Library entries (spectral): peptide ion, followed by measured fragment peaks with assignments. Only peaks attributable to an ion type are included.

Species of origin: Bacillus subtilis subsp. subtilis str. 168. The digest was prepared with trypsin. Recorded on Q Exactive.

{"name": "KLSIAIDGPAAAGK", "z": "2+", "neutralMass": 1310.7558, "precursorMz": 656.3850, "peak_mz": [129.102,130.086,147.113,186.125,204.135,275.170,571.319,686.346,799.431,870.465,1070.584], "abundance": [100,8,15,5,14,10,19,15,10,16,17], "label": ["y1-H2O","y1-NH3","y1","y2-H2O","y2","y3","y7","y8","y9","y10","y12"]}
Conf.: 0.99

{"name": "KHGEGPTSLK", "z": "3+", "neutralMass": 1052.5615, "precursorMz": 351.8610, "peak_mz": [102.055,110.072,129.103,130.087,147.113,218.103,246.614,249.135,260.197,266.162,323.182,324.130,347.230,381.152,448.278,454.240,492.221,509.249,545.329,602.358], "abundance": [7,24,92,83,100,6,5,14,13,7,5,5,20,7,29,5,12,7,27,5], "label": ["immonium E","immonium H","y1-H2O","y1-NH3","y1","b4-NH3 2+","b5-NH3 2+","b2-NH3","y2","b2","b3","HGE internal","y3","HGEG internal","y4","b9 2+","b5-NH3","b5","y5","y6"]}
Conf.: 0.99

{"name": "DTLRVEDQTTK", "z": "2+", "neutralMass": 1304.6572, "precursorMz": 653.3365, "peak_mz": [129.102,130.086,147.113,189.087,217.080,230.150,248.161,477.265,486.271,714.371,829.406], "abundance": [88,55,100,24,15,28,68,38,15,22,92], "label": ["y1-H2O","y1-NH3","y1","a2","b2","y2-H2O","y2","y4","b4","b6","b7"]}
Conf.: 0.99

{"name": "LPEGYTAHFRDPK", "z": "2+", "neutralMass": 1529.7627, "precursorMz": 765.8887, "peak_mz": [101.108,129.102,130.086,136.076,147.113,183.149,199.108,211.144,226.155,227.102,227.138,244.166,284.124,322.176,340.187,359.197,447.187,515.293,532.277,560.265,596.298,644.306,660.818,661.329,662.358,757.375,799.423,870.457,971.503,1134.584,1191.582,1270.597,1287.613,1320.641,1417.686], "abundance": [1,14,3,3,12,12,1,9,14,8,2,100,6,1,3,1,2,3,5,1,3,3,1,1,5,2,6,7,11,1,12,2,49,12,10], "label": ["immonium K","y1-H2O","y1-NH3","immonium Y","y1","a2","PE-CO internal","b2","y2-H2O","PE internal","y2-NH3","y2","PEG internal","b3-H2O","b3","y3","PEGY internal","y4","a5","b5","y10 2+","b11 2+","y11 2+","b6","y5","p-NH3 2+","y6","y7","y8","y9","y10","b11-NH3","b11","y11","y12"]}
Conf.: 0.99